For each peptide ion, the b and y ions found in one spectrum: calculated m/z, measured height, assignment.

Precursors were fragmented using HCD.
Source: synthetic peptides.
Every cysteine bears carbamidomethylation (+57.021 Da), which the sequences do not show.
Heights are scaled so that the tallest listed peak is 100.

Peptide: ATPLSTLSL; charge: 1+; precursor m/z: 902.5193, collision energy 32
    173.092	16.7 "b2+"
    219.134	35.5 "y2+"
    270.145	34.4 "b3+"
    332.218	14.4 "y3+"
    383.229	100.0 "b4+"
    470.261	21.1 "b5+"
    520.298	23.3 "y5+"
    684.393	11.1 "b7+"
    730.435	95.6 "y7+"

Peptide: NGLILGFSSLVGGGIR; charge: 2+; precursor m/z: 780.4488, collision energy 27
    172.072	12.0 "b2+"
    175.119	2.0 "y1+"
    285.156	83.0 "b3+"
    398.240	39.0 "b4+"
    402.246	5.0 "y4+"
    459.267	15.0 "y5+"
    511.324	6.0 "b5+"
    558.336	10.0 "y6+"
    568.345	3.0 "b6+"
    581.833	2.0 "y12++"
    638.375	2.0 "y13++"
    671.420	5.0 "y7+"
    715.414	3.0 "b7+"
    758.452	11.0 "y8+"
    845.484	33.0 "y9+"
    992.552	28.0 "y10+"
    1049.574	100.0 "y11+"
    1162.658	88.0 "y12+"
    1275.742	31.0 "y13+"

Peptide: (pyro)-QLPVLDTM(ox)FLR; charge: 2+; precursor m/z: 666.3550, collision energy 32
    175.119	17.0 "y1+"
    225.123	2.0 "b2+"
    288.203	7.0 "y2+"
    322.176	62.0 "b3+"
    342.181	1.0 "y5++"
    421.245	40.0 "b4+"
    435.271	12.0 "y3+"
    456.236	3.0 "y7++"
    534.329	4.0 "b5+"
    554.297	63.0 "y9++"
    582.307	7.0 "y4+"
    683.354	38.0 "y5+"
    750.403	2.0 "b7+"
    798.381	85.0 "y6+"
    911.466	100.0 "y7+"
    1010.534	20.0 "y8+"
    1107.587	4.0 "y9+"

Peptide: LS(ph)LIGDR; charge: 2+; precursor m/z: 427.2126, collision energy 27
    175.119	33.0 "y1+"
    230.629	7.0 "y4++"
    281.090	15.0 "b2+"
    290.146	4.0 "y2+"
    347.167	100.0 "y3+"
    394.174	2.0 "b3+"
    460.251	94.0 "y4+"
    573.336	47.0 "y5+"
    740.334	22.0 "y6+"

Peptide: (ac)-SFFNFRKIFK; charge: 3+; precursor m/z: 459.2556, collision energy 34
    147.113	26.0 "y1+"
    294.181	30.0 "y2+"
    407.265	3.0 "y3+"
    419.769	5.0 "y6++"
    476.790	40.0 "y7++"
    535.360	2.0 "y4+"
    550.324	100.0 "y8++"
    623.858	38.0 "y9++"
    691.461	3.0 "y5+"
    838.530	6.0 "y6+"
    952.573	10.0 "y7+"
    1099.641	2.0 "y8+"

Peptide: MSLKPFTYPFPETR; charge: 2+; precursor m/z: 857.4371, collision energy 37
    175.119	7.0 "y1+"
    219.080	14.0 "b2+"
    276.167	15.0 "y2+"
    332.164	1.0 "b3+"
    502.262	8.0 "y4+"
    557.312	1.0 "b5+"
    746.383	25.0 "y6+"
    909.446	10.0 "y7+"
    1010.494	9.0 "y8+"
    1157.563	8.0 "y9+"
    1254.615	100.0 "y10+"
    1382.710	3.0 "y11+"

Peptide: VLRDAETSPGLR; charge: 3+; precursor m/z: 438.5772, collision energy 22
    175.119	1.0 "y1+"
    213.160	1.0 "b2+"
    221.642	43.0 "y4++"
    265.158	9.0 "y5++"
    315.682	2.0 "y6++"
    342.687	8.0 "b6++"
    345.224	9.0 "y3+"
    393.211	9.0 "b7++"
    436.727	5.0 "b8++"
    442.277	100.0 "y4+"
    484.288	1.0 "b4+"
    529.309	20.0 "y5+"
    551.286	6.0 "y10++"
    555.325	5.0 "b5+"
    607.828	7.0 "y11++"
    630.357	14.0 "y6+"
    684.367	21.0 "b6+"
    759.400	1.0 "y7+"
    785.415	14.0 "b7+"
    872.447	17.0 "b8+"

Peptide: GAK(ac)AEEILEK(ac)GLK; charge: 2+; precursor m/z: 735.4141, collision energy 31
    129.066	5.0 "b2+"
    147.113	7.0 "y1+"
    260.197	3.0 "y2+"
    299.171	100.0 "b3+"
    317.218	17.0 "y3+"
    370.208	17.0 "b4+"
    371.193	8.0 "b7++"
    487.324	30.0 "y4+"
    499.251	5.0 "b5+"
    616.366	27.0 "y5+"
    628.294	5.0 "b6+"
    671.385	8.0 "y11++"
    729.451	41.0 "y6+"
    741.378	4.0 "b7+"
    842.535	33.0 "y7+"
    854.462	2.0 "b8+"
    971.577	41.0 "y8+"
    983.504	1.0 "b9+"
    1100.620	67.0 "y9+"
    1171.657	88.0 "y10+"
    1341.762	2.0 "y11+"

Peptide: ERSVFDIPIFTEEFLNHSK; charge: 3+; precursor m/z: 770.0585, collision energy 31
    147.113	3.0 "y1+"
    234.145	8.0 "y2+"
    367.677	2.0 "b6++"
    371.204	12.0 "y3+"
    373.203	2.0 "y6++"
    424.219	10.0 "b7++"
    472.251	2.0 "b4+"
    472.745	20.0 "b8++"
    485.247	15.0 "y4+"
    502.246	2.0 "y8++"
    529.287	3.0 "b9++"
    552.770	6.0 "y9++"
    598.331	12.0 "y5+"
    619.320	2.0 "b5+"
    626.304	8.0 "y10++"
    653.346	3.0 "b11++"
    731.372	15.0 "y12++"
    734.347	89.0 "b6+"
    745.399	20.0 "y6+"
    847.431	100.0 "b7+"
    874.442	17.0 "y7+"
    1003.484	18.0 "y8+"
    1057.568	28.0 "b9+"
    1104.532	26.0 "y9+"
    1204.636	7.0 "b10+"
    1251.600	26.0 "y10+"
    1364.684	5.0 "y11+"
    1461.737	5.0 "y12+"

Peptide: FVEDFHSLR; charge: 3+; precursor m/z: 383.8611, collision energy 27
    175.119	20.0 "y1+"
    247.144	14.3 "b2+"
    256.651	61.4 "y4++"
    288.203	12.9 "y2+"
    330.185	58.6 "y5++"
    375.235	100.0 "y3+"
    387.698	37.1 "y6++"
    452.220	80.0 "y7++"
    491.214	2.9 "b4+"
    501.754	48.6 "y8++"
    512.294	58.6 "y4+"
    659.362	27.1 "y5+"
    774.389	35.7 "y6+"
    903.432	14.3 "y7+"

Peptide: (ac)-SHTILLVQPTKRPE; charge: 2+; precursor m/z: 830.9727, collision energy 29
    245.113	5.0 "y2+"
    267.109	36.0 "b2+"
    368.156	95.0 "b3+"
    401.214	11.0 "y3+"
    481.241	74.0 "b4+"
    529.309	4.0 "y4+"
    590.856	2.0 "y10++"
    594.325	100.0 "b5+"
    630.357	3.0 "y5+"
    647.398	2.0 "y11++"
    697.922	6.0 "y12++"
    707.409	51.0 "b6+"
    708.920	14.0 "b12++"
    727.410	80.0 "y6+"
    757.446	10.0 "b13++"
    766.451	13.0 "y13++"
    806.477	23.0 "b7+"
    855.468	53.0 "y7+"
    934.536	8.0 "b8+"
    954.537	72.0 "y8+"
    1067.621	68.0 "y9+"
    1180.705	81.0 "y10+"
    1293.789	31.0 "y11+"
    1394.837	19.0 "y12+"

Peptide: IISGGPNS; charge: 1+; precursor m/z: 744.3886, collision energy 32
    220.093	16.0 "y2+"
    227.175	14.0 "b2+"
    317.146	100.0 "y3+"
    374.167	31.0 "y4+"
    518.221	33.0 "y6+"

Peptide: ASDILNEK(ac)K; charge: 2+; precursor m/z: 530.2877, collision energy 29
    147.113	11.0 "y1+"
    159.076	19.0 "b2+"
    274.103	47.0 "b3+"
    317.218	18.0 "y2+"
    337.198	1.0 "y5++"
    387.187	17.0 "b4+"
    393.740	3.0 "y6++"
    446.261	11.0 "y3+"
    494.769	2.0 "y8++"
    500.271	4.0 "b5+"
    560.304	59.0 "y4+"
    673.388	100.0 "y5+"
    786.472	27.0 "y6+"
    901.499	44.0 "y7+"
    988.531	11.0 "y8+"

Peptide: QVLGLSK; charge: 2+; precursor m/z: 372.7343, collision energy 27
    147.113	23.0 "y1+"
    228.134	6.0 "b2+"
    234.145	54.0 "y2+"
    259.171	18.0 "y5++"
    347.229	13.0 "y3+"
    404.250	100.0 "y4+"
    517.334	78.0 "y5+"
    598.356	4.0 "b6+"
    616.403	7.0 "y6+"